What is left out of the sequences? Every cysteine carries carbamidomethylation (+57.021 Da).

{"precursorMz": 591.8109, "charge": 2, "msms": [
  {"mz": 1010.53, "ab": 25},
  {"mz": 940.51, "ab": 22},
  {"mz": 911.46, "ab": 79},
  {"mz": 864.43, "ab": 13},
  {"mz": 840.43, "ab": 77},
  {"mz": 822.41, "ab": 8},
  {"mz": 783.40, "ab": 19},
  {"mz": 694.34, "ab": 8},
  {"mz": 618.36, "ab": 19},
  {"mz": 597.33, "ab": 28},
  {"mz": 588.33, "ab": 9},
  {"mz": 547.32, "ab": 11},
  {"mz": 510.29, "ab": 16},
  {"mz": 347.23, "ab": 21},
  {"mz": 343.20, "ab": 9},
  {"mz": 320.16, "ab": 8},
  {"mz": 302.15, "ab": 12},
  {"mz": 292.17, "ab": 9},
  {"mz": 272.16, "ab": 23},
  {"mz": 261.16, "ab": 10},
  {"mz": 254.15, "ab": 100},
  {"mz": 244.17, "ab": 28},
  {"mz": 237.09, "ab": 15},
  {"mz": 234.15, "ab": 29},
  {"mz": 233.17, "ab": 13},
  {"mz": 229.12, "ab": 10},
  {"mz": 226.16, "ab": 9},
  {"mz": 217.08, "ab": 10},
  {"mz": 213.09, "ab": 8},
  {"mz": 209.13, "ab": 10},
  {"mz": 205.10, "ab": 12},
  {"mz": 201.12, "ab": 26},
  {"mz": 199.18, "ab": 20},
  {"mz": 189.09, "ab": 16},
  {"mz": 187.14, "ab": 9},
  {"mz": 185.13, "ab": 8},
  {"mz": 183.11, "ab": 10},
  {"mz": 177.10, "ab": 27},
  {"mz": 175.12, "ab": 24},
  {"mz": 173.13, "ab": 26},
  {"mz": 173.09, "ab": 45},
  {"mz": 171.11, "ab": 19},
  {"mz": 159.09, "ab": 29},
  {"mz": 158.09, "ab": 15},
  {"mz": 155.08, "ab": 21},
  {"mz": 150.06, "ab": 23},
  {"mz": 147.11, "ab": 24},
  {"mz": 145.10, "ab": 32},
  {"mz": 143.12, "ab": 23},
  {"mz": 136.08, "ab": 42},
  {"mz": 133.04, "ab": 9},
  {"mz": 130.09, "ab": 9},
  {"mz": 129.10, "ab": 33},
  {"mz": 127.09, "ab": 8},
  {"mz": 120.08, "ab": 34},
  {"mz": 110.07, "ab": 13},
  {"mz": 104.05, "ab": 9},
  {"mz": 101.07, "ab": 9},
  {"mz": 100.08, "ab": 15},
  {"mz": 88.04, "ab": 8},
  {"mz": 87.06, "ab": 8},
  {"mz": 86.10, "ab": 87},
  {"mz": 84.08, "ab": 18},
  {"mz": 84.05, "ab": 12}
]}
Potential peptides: {"ATVAGWSYLSK": "near certain, 99%"}
Chemical formula: C55H83N13O16; Precursor mass error: -0.7 ppm; Matched intensity: 65%; Bond coverage: 9 of 10; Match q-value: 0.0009
Peak annotations: imm(K-NH3) (84.08), imm(L/I) (86.10), y1-H2O (129.10), y1-NH3 (130.09), imm(Y) (136.08), int(VA-CO) (143.12), a2 (145.10), y1 (147.11), b2-H2O (155.08), imm(W) (159.09), int(VA) (171.11), b2 (173.09), int(TV-CO) (173.13), int(TV-H2O) (183.11), int(TV) (201.12), y2 (234.15), a3 (244.17), b3-H2O (254.15), b3 (272.16), b4 (343.20), y3 (347.23), y4 (510.29), y5 (597.33), y6 (783.40), y7 (840.43), y8 (911.46), y9 (1010.53)

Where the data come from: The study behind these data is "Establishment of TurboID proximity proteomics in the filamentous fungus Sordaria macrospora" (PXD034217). The sample was obtained from Sordaria macrospora. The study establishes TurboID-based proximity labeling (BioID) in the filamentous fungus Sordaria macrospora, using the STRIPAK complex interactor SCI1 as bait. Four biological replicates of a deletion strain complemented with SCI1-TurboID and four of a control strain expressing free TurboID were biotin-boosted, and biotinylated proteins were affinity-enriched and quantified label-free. The sample: material: mycelium; medium: Sordaria Westergaard's medium with 50 nM biotin and 40 mg/L arginine; time: 4 days growth; treatment: biotin boost 10 µM, 30 min; extract: biotin affinity purification (Strep-Tactin). For digestion, trypsin was used. MS used: Q Exactive HF. Processing: isotope clusters collapsed and converted to charge 1; other peaks left as measured.